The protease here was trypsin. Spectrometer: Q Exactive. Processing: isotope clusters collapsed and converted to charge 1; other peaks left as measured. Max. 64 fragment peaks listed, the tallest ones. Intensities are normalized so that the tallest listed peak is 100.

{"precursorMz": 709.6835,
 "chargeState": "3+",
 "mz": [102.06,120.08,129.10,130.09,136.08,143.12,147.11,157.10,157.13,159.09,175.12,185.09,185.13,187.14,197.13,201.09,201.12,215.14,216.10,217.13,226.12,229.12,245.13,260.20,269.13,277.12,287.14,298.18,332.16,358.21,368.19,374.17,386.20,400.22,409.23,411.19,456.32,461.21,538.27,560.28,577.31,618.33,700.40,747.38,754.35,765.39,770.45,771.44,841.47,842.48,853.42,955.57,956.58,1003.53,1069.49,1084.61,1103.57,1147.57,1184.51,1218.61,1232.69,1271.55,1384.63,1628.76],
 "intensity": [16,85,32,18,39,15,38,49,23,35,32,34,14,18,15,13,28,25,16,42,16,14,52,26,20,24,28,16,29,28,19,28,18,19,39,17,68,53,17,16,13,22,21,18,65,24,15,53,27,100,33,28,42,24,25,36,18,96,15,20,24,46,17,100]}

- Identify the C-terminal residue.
  R = arginine.

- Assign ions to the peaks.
  y1 = 175.12, y3 = 409.23, y4 = 538.27, y6 = 754.35, y7 = 853.42, y9 = 1069.49, y10 = 1184.51, y11 = 1271.55, y12 = 1384.63, y14 = 1628.76, b2 = 157.10, b5 = 386.20, b5-H2O = 368.19, a2 = 129.10, a5 = 358.21, int GGT = 216.10, int GGTA = 287.14, int PFLSD = 560.28, imm. E = 102.06, imm. F = 120.08

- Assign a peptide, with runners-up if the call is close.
  VGGTAIPFLSDSEVSEEPHR 0.99

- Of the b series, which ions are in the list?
  b2 and b5.

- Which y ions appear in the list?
  y1, y3, y4, y6, y7, y9, y10, y11, y12 and y14.

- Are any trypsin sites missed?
  None were missed.

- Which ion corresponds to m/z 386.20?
  Peak m/z 386.20 -> b5: the first 5 residues (VGGTA), charge 1+.